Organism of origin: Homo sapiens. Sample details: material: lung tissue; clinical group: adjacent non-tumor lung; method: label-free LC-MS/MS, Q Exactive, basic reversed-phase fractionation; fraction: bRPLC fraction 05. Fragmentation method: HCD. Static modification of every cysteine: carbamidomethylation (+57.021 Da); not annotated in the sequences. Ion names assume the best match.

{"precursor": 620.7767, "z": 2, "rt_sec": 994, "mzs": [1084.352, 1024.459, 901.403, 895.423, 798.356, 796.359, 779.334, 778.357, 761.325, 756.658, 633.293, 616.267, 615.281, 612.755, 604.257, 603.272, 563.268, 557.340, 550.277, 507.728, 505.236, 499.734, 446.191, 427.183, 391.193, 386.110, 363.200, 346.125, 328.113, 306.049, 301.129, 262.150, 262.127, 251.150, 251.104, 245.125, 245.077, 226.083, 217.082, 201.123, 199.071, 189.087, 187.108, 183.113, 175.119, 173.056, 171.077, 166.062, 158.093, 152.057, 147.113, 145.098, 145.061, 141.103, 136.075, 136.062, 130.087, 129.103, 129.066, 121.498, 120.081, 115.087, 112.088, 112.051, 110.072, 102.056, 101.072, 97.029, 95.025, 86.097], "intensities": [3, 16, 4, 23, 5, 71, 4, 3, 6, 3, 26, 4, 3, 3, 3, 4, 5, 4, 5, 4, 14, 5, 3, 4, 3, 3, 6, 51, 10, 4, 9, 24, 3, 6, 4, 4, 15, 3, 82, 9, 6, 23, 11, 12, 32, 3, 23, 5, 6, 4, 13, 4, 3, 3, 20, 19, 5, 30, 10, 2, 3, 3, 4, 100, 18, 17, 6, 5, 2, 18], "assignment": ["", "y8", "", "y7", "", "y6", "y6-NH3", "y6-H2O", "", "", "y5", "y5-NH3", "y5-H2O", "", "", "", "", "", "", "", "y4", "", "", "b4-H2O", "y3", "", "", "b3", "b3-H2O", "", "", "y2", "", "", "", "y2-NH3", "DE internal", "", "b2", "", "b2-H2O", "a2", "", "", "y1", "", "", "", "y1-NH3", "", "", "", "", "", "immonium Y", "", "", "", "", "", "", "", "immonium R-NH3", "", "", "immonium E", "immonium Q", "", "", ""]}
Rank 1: TDEVYQNESR
Probability correct: 99%
Modified residues: none
Chemical formula: C50H77N15O22
Calculated mass: 1239.5368 Da
Bonds covered: 8 of 9
From protein: Myoferlin (MYOF, Q9NZM1)
Position in protein: 931-940
Taxon: Homo sapiens
Order not fixed by the main ion series: T1-D2